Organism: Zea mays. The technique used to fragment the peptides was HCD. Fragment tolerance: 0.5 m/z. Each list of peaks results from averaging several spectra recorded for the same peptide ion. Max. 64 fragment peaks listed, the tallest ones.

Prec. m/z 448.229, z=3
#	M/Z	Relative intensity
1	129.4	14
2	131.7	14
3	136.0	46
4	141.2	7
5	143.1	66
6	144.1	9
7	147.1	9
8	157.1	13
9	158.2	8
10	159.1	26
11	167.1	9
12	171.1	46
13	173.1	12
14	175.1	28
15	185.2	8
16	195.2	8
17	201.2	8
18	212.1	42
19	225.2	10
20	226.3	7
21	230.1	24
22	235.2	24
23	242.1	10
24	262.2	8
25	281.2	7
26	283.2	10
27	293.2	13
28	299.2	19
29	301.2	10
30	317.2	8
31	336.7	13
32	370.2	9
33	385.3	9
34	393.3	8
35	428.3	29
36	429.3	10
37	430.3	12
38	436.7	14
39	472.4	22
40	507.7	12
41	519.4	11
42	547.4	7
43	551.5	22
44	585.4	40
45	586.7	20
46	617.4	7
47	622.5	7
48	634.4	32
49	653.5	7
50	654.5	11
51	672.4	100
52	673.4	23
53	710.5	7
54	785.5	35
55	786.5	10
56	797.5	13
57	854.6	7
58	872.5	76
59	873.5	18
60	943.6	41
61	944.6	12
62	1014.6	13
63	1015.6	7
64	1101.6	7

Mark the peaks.
y1+ +R (175.1), y5+ (585.4), y5++ (293.2), y6+ +S (672.4), y7+ +I (785.5), y7++ (393.3), y8+ +S (872.5), y8++ (436.7), y9+ +A (943.6), y9++ (472.4), y10+ +A (1014.6), y10++ (507.7), y11+ +S (1101.6), y11++ (551.5), y12++ +A (586.7), y13++ +A (622.5), b2+ +VA (171.1), b3+ +A (242.1), y1-H2O+ (157.1), y4-H2O+ (430.3), y8-H2O+ (854.6), b8-H2O+ (653.5), a2+ (143.1), b8++ or y6++ (336.7), y6+ M+1 (673.4), y7+ M+1 (786.5), y8+ M+1 (873.5), y9+ M+1 (944.6), y10+ M+1 (1015.6)

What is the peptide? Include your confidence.
VAASAASISHGSER [0.99]

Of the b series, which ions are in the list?
b2 and b3.

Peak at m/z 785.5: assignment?
m/z 785.5 is due to y7+, that is, the last 7 residues (ISHGSER), charge 1+.